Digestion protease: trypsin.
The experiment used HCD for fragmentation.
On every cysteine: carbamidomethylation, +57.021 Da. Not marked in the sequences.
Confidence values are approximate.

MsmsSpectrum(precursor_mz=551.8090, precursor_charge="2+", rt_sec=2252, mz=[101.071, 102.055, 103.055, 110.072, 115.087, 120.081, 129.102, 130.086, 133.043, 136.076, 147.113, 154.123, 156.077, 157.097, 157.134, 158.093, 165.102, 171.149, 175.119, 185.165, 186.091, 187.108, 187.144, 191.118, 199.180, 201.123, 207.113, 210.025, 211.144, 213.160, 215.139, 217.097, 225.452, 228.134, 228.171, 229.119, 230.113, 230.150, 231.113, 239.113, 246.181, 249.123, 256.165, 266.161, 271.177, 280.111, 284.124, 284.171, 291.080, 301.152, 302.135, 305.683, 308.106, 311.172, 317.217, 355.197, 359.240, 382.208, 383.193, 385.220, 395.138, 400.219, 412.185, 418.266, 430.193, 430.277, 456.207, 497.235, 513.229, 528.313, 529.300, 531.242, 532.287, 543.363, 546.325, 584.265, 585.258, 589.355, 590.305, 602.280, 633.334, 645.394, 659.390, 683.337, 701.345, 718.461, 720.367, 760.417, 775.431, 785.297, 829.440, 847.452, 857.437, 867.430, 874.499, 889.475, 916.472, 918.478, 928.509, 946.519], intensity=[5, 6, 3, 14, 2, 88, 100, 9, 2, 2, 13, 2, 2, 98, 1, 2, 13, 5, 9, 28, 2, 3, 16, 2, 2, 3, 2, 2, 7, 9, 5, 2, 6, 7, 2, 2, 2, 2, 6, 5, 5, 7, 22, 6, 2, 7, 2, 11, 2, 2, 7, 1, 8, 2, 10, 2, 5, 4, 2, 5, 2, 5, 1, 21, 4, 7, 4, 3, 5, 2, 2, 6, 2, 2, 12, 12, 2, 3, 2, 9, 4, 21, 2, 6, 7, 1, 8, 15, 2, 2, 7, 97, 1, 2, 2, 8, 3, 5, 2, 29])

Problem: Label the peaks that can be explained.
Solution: y_1 = 147.11; y_2 = 246.18; y_3 = 317.22; y_4 = 418.27; y_5 = 546.33; y_6 = 645.39; y_7 = 760.42; y_8 = 847.45; y_9 = 946.52; b_1 = 157.10; b_2 = 256.17; b_8 = 857.44; y_1-NH3 = 130.09; y_5-H2O = 528.31; y_5-NH3 = 529.30; y_8-H2O = 829.44; y_9-H2O = 928.51; a_1 = 129.10; a_2 = 228.17; int(VS) = 187.11; int(VQ) = 228.13; int(QT) = 230.11; int(VSD-H2O) = 284.12; int(QTA) = 301.15; int(VSD) = 302.14; int(VQTA) = 400.22; int(SDVQ) = 430.19; imm. Q = 101.07

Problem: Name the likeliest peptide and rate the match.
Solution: [Carbamyl]-LVSDVQTAVK (strong)

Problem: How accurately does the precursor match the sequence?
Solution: The calculated value is m/z 551.8088, and the resulting error is +0.4 ppm.

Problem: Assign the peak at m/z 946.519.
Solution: At m/z 946.519 the ion is y_9, which denotes the last 9 residues (VSDVQTAVK), charge 1+.